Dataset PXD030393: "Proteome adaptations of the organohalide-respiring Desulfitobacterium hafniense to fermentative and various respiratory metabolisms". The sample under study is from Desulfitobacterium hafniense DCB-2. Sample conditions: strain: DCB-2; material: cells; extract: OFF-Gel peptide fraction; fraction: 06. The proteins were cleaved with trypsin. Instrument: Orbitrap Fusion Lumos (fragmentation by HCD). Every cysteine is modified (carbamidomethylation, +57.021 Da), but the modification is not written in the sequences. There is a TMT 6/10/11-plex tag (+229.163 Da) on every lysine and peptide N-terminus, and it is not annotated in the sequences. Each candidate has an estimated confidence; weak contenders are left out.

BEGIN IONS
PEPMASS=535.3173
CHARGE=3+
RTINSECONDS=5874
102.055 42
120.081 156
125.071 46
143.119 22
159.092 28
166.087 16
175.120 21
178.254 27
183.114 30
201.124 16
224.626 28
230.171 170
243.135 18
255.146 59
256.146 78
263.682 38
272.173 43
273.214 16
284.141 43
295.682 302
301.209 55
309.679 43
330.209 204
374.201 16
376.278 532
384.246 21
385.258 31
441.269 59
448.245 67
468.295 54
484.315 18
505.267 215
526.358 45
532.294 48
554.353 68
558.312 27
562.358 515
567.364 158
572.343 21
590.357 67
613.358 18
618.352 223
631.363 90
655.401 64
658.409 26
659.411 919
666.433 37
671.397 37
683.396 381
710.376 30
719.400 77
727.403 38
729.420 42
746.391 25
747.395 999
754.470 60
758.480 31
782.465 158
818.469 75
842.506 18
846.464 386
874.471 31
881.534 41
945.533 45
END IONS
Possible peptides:
1. AM(ox)GIEVVPWK (confidence 0.99)
Modified residues: oxidation on M2
Chemical formula: C69[13C]8H124N14[15N]2O18S
Cleavages seen: 9 of 9
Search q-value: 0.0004
Protein match: Thioredoxin-disulfide reductase (Dhaf_2475, B8FU89)
Position in protein: 78-87
Taxon: Desulfitobacterium hafniense
Order taken from the database: none
Annotated peaks: 376.278 (y1+); 562.358 (y2+); 659.411 (y3+); 330.209 (y3++); 758.480 (y4+); 301.209 (b1+); 448.245 (b2+); 505.267 (b3+); 618.352 (b4+); 747.395 (b5+); 846.464 (b6+); 945.533 (b7+); 384.246 (b2-CH4SO+); 441.269 (b3-CH4SO+); 554.353 (b4-CH4SO+); 683.396 (b5-CH4SO+); 782.465 (b6-CH4SO+); 881.534 (b7-CH4SO+); 273.214 (a1+); 590.357 (a4+); 719.400 (a5+); 818.469 (a6+); 243.135 (IE internal); 256.146 (PW-CO internal); 284.141 (PW internal); 102.055 (imm E); 159.092 (imm W); 230.171 (tag ion)